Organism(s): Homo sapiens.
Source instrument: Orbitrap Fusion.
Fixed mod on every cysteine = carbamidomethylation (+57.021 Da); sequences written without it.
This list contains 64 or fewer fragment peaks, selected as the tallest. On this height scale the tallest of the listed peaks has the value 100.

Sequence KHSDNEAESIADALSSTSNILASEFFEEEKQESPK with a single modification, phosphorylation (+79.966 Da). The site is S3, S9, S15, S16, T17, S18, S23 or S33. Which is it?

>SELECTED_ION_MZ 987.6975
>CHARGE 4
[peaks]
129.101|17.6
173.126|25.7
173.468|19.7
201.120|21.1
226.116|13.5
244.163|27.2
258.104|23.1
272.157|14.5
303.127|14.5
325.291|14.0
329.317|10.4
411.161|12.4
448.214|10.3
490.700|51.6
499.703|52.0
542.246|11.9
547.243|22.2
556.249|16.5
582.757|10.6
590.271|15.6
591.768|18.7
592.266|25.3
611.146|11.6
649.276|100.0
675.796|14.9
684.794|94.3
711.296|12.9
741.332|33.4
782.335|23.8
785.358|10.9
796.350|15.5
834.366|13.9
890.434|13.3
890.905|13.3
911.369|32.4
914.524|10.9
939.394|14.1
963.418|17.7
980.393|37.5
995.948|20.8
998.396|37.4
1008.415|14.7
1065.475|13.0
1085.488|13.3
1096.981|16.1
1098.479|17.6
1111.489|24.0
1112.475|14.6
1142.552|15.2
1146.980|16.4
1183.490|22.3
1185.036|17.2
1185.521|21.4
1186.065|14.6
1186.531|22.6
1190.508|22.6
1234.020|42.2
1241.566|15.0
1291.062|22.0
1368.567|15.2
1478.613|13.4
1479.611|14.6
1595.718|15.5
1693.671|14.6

ion(s): y(6)+ at 796.350, b(28)+++ at 1008.415 and y(9)+ at 1183.490 | fits: S33 | does not fit: S23. It is S33, and not S18, that fits y(6)+ at 796.350, y(16)++ at 995.948 and y(9)+ at 1183.490. The signal assigned to y(6)+ at 796.350, y(16)++ at 995.948 and y(9)+ at 1183.490 is compatible with S33 and not with T17. site: S33 | peptide: KHSDNEAESIADALSSTSNILASEFFEEEKQES[Phospho]PK.

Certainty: 0.99
Marked peaks: 244.16 y(2)+, 411.16 y(3)+, 796.35 y(6)+, 1183.49 y(9)+, 1693.67 y(13)+, 939.39 y(15)++, 995.95 y(16)++, 1146.98 y(19)++, 1190.51 y(20)++, 1234.02 y(21)++, 711.30 b(6)+, 782.34 b(7)+, 911.37 b(8)+, 998.40 b(9)+, 499.70 b(9)++, 1111.49 b(10)+, 556.25 b(10)++, 591.77 b(11)++, 649.28 b(12)++, 1368.57 b(13)+, 684.79 b(13)++, 741.33 b(14)++, 1008.42 b(28)+++, 129.10 y(1)-H2O+, 1085.49 y(9)-H3PO4+, 1595.72 y(13)-H3PO4+, 890.43 y(15)-H3PO4++, 1185.04 y(21)-H3PO4++, 1241.57 y(22)-H3PO4++, 980.39 b(9)-H2O+, 490.70 b(9)-H2O++, 547.24 b(10)-H2O++, 582.76 b(11)-H2O++, 675.80 b(13)-H2O++, 173.13 int SI-CO, 201.12 int SI, 258.10 int QE, 272.16 int SIA, 303.13 int TSN, 592.27 b(11)++ isotope, 1112.48 b(10)+ isotope, 1185.52 y(21)-H3PO4++ isotope